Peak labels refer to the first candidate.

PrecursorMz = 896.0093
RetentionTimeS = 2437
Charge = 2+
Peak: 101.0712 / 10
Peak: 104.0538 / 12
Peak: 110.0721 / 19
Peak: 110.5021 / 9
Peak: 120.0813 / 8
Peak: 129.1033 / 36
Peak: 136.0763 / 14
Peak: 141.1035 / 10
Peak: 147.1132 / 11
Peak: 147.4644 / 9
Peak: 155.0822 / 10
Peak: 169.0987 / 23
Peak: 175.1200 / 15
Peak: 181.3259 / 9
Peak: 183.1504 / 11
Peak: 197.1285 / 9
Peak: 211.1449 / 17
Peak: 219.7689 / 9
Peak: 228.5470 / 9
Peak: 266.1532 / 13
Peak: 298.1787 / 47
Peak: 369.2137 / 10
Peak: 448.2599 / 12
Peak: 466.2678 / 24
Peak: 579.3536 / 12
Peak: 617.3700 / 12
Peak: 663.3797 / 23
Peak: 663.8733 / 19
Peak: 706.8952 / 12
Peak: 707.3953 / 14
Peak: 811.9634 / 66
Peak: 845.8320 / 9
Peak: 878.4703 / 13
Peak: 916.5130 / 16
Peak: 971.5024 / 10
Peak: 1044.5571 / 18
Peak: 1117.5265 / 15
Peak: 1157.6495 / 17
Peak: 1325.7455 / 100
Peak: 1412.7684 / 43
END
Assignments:
Q immonium	101.0712
y1-H2O	129.1033
a2	141.1035
y1	147.1132
b2	169.0987
int. PL-CO	183.1504
int. PL	211.1449
b3	266.1532
int. PLS	298.1787
int. APLS	369.2137
b5-H2O	448.2599
b5	466.2678
int. PLSPAL	579.3536
y6	617.3700
y13++	663.3797
y14++	706.8952
y14++ 13C	707.3953
y16++	811.9634
y9	916.5130
y10	1044.5571
y11	1157.6495
y13	1325.7455
y14	1412.7684
Match: PAPLSPALQADLQATAVK
Confidence: very strong, 99%
Modifications: none; Bonds covered: 9 of 17; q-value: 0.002; From protein: D-alanine--D-alanine ligase (ddl, A0A8S0VXI6); Location: 279-296; Stretches of unproven order: P1-A2, P6-A7, A10-L12, Q13-V17

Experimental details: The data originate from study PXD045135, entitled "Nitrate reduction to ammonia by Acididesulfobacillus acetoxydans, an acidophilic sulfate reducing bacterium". Sample source (organism): Acididesulfobacillus acetoxydans. Recorded for this sample: strain: DSM 29876; material: cells; medium: anoxic basal medium with glycerol and yeast extract; time: mid-exponential phase; treatment: nitrate as electron acceptor (20 mM nitrate). The digestion used trypsin. How were the spectra acquired? On Orbitrap Exploris 480, using HCD.